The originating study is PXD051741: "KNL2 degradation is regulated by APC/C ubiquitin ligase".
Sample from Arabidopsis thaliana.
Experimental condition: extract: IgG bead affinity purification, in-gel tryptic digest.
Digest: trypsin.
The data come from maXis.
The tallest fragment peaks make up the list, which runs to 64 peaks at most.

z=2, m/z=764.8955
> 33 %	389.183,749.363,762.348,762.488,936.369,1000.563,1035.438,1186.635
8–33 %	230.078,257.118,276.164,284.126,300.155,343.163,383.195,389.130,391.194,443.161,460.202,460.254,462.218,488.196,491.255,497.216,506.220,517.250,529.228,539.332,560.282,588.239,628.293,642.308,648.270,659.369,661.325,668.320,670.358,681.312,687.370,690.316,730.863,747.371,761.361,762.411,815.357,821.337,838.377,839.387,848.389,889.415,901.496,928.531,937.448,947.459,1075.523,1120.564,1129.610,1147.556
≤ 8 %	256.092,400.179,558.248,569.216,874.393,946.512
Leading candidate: NDLGEVELEQAAIK
Estimated probability: 90%
Other contenders: none
Modifications: none
Chemical formula: C65H109N17O25
Monoisotopic mass: 1527.7781 Da
Mass error: -1.0 ppm
Cleavages seen: 6 of 13
Marked peaks: 230.078 b2+, 300.155 int(LGE), 343.163 b3+, 400.179 b4+, 529.228 b5+, 628.293 b6+, 659.369 y6+, 901.496 y8+, 1000.563 y9+, 1129.610 y10+, 1186.635 y11+